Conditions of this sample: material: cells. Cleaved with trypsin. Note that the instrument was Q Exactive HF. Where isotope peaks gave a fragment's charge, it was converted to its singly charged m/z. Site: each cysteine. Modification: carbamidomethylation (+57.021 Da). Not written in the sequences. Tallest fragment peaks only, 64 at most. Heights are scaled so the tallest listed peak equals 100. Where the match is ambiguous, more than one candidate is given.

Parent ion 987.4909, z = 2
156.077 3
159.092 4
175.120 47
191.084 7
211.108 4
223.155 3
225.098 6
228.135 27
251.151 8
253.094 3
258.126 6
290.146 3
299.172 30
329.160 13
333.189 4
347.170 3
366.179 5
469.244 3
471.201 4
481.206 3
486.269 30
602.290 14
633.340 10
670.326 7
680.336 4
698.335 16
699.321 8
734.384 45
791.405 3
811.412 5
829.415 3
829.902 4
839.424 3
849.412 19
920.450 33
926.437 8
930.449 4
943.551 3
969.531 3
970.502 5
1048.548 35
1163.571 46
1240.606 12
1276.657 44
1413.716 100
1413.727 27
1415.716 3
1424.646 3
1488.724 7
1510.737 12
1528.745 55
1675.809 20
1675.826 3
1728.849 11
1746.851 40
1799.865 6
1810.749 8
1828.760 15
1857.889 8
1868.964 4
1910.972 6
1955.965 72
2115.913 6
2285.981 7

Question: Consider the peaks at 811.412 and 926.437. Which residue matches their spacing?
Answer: The interval measures 115.025 and matches aspartate (D), residue mass 115.027.

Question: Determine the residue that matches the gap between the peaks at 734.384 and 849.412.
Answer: Taking the difference yields 115.028, in agreement with aspartate (D), residue mass 115.027.

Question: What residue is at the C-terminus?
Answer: Arginine, symbol R.

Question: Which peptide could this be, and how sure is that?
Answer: VQAFN[Deamidated]HLDKADTFPVDR [almost certain]

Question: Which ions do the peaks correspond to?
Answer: 175.120 is y1, 211.108 is b2-NH3, 223.155 is internal HL-CO, 225.098 is internal N[Deamidated]H-CO, 228.135 is b2, 251.151 is internal HL, 253.094 is internal N[Deamidated]H, 290.146 is y2, 299.172 is b3, 347.170 is internal QAF, 366.179 is internal N[Deamidated]HL, 469.244 is y4-NH3, 471.201 is internal AFN[Deamidated]H, 481.206 is internal N[Deamidated]HLD, 486.269 is y4, 633.340 is y5, 698.335 is b6, 734.384 is y6, 811.412 is b7, 829.902 is y14-NH3 2+, 849.412 is y7, 920.450 is y8, 926.437 is b8, 1048.548 is y9, 1163.571 is y10, 1240.606 is b11, 1276.657 is y11, 1413.716 is y12, 1488.724 is b13, 1510.737 is y13-H2O, 1528.745 is y13, 1675.809 is y14, 1728.849 is y15-H2O, 1746.851 is y15, 1799.865 is b16, 1857.889 is y16-NH3

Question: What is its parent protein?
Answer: Cysteine protease YraA (yraA1, A0ABY3YVX8), residues 41 to 57.